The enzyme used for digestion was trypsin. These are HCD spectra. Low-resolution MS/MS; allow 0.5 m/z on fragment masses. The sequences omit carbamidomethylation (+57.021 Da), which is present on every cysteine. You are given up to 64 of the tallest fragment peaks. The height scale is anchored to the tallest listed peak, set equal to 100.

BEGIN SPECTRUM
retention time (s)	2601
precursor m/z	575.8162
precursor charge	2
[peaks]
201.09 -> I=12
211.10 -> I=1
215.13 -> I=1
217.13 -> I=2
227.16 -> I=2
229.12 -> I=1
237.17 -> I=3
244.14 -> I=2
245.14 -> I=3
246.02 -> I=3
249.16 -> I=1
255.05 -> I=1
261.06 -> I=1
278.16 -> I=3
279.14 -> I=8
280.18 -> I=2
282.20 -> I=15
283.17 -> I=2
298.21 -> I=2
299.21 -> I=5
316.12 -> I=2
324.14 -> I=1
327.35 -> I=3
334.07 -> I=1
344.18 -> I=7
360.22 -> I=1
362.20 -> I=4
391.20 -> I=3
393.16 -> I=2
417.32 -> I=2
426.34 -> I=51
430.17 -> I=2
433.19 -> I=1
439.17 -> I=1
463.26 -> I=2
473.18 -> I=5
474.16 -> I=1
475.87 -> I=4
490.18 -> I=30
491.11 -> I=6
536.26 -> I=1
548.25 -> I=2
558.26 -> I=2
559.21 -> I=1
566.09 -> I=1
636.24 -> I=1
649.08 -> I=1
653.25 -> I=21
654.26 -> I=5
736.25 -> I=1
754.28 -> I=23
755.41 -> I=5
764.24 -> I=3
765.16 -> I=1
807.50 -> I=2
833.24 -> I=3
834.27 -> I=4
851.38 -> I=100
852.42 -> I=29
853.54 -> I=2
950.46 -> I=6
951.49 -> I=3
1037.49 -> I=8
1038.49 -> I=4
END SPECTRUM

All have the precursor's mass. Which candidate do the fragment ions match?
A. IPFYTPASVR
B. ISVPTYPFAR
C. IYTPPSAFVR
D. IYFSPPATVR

ISVPTYPFAR, choice B. Per candidate, the matched b and y ions number 3 for A, 12 for B, 1 for C and 1 for D.

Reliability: firm, 99%
Peak assignments:
b2 201.09
b3-H2O 282.20
y5^2+ 327.35
y7^2+ 426.34
y4-NH3 473.18
y4-NH3 M+1 474.16
y8^2+ 475.87
y4 490.18
y4 M+1 491.11
y5 653.25
y5 M+1 654.26
y6 754.28
y6 M+1 755.41
y7-NH3 834.27
y7 851.38
y7 M+1 852.42
y8 950.46
y8 M+1 951.49
y9 1037.49
y9 M+1 1038.49